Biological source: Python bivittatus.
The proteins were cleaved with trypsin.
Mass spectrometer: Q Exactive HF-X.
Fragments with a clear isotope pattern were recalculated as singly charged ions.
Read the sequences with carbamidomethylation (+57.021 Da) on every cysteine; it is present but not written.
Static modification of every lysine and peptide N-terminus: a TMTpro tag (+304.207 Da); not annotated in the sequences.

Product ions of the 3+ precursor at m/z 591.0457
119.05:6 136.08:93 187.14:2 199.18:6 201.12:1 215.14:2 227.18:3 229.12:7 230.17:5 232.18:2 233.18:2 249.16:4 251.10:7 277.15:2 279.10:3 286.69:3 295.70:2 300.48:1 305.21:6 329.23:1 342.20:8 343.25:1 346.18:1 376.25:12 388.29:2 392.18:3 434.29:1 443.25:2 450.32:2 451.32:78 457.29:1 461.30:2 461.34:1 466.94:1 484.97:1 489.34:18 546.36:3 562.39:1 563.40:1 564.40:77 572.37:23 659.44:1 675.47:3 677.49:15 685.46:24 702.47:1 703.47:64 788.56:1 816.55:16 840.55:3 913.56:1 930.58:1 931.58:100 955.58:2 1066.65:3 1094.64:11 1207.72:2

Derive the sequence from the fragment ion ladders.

The precursor, m/z 591.0457 with charge state 3+, has neutral mass 1770.115 Da.

Here is the y series, read from the C-terminus and starting from water plus a proton (19.018):
y1 451.32: +432.30 = K(+304.21)
y2 564.40: +113.08 = L/I
y3 677.49: +113.09 = L/I
y4 840.55: +163.06 = Y
y5 955.58: +115.03 = D
Last y -> MH+ (whole peptide): 815.54 = a gap, not read here

b series (read from the N-terminus; start 1.007, a proton):
b1 376.25: +375.24 = A with the terminal +304.21
b2 489.34: +113.09 = L/I
b4 703.47: +214.13 = maybe L/I + T; order not shown
b5 816.55: +113.08 = L/I
b6 931.58: +115.03 = D
b7 1094.64: +163.06 = Y
b8 1207.72: +113.08 = L/I
From the final b ion to the full peptide (MH+, water subtracted): 545.39 = maybe K(+304.21) + L/I; order not shown

Together the steps give AL{214.13}LDYLLK, with each open stretch written as its mass. Each L may be isoleucine.

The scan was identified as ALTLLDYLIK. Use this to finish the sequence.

214.13 = TL (calculated 214.132)
The whole peptide comes to 1770.115 Da, against 1770.115 measured.

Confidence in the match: 99%
Peak assignments:
* 451.32 = y1 +K
* 564.40 = y2 +I
* 677.49 = y3 +L
* 840.55 = y4 +Y
* 955.58 = y5 +D
* 376.25 = b1 +A
* 489.34 = b2 +L
* 703.47 = b4 +TL
* 816.55 = b5 +L
* 931.58 = b6 +D
* 1094.64 = b7 +Y
* 1207.72 = b8 +L
* 434.29 = y1-NH3
* 572.37 = b3-H2O
* 685.46 = b4-H2O
* 913.56 = b6-H2O
* 461.34 = a2
* 562.39 = a3
* 675.47 = a4
* 788.56 = a5
* 1066.65 = a7
* 187.14 = int(LT-CO)
* 199.18 = int(LL-CO)
* 201.12 = int(LD-CO)
* 215.14 = int(LT)
* 227.18 = int(LL)
* 229.12 = int(LD)
* 249.16 = int(YL-CO)
* 251.10 = int(DY-CO)
* 277.15 = int(YL)
* 279.10 = int(DY)
* 342.20 = int(LLD)
* 392.18 = int(LDY)
* 443.25 = int(TLLD)
* 136.08 = imm(Y)
* 305.21 = whole tag